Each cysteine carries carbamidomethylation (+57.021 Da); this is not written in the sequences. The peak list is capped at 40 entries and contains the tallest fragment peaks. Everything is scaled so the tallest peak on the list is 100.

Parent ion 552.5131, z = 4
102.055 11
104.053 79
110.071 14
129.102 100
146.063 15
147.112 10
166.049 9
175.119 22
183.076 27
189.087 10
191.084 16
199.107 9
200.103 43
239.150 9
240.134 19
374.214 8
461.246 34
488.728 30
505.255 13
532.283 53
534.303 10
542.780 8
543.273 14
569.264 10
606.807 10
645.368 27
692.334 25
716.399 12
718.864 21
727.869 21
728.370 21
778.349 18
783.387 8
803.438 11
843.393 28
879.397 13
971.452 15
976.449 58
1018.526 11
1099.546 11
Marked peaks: 175.119: y1; 505.255: y4; 778.349: y7; 879.397: y8; 976.449: y9; 488.728: y9²⁺; 692.334: y19³⁺; 191.084: a2; 102.055: immonium E; 104.053: immonium M
Leading candidate: MSENLRGADQKPTSADCAVR at M+1
ID confidence: 85%
Competing matches: something unlisted, 15%
Explained intensity: 33%; From protein: SURP and G-patch domain-containing protein 2 (SUGP2, Q8IX01); Protein positions: 640-659; Species: Homo sapiens; Precursor neutral mass: 2206.023 Da (M+1 peak); Order taken from the database: S2-K11, S14-D16, C17-V19

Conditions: Sampled organism(s): Homo sapiens. Proteolysis: trypsin. Precursor fragmentation: HCD.